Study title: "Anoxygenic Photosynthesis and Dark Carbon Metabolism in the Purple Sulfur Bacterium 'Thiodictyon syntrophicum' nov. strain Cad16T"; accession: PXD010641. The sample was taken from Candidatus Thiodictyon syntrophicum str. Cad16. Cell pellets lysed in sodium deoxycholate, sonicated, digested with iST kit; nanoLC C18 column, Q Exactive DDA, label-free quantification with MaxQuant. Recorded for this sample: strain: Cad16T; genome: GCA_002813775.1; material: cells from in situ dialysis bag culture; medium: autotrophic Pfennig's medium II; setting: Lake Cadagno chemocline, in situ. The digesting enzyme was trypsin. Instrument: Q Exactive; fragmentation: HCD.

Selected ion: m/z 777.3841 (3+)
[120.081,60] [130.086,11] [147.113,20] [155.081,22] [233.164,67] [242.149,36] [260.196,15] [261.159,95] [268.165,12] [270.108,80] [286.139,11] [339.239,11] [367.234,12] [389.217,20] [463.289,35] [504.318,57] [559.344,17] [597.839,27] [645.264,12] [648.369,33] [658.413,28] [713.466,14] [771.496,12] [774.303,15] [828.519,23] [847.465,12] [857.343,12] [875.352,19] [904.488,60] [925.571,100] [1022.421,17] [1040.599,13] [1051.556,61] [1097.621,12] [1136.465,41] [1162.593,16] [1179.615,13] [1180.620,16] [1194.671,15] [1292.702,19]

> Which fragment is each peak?
147.113 y1 +K; 260.196 y2 +L; 559.344 y5 +ADL; 658.413 y6 +V; 771.496 y7 +L; 828.519 y8 +G; 925.571 y9 +P; 463.289 y9 2+; 1040.599 y10 +D; 1097.621 y11 +G; 1194.671 y12 +P; 597.839 y12 2+; 645.264 b6; 774.303 b7 +E; 875.352 b8 +T; 1022.421 b9 +F; 1136.465 b10 +N; 130.086 y1-NH3; 857.343 b8-H2O; 155.081 PG internal; 268.165 PGL internal; 270.108 PGD internal; 286.139 VAD internal; 367.234 PGLV internal; 120.081 immonium F

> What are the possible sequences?
TDGSHFETFNPGDPGLVADLLK (0.99)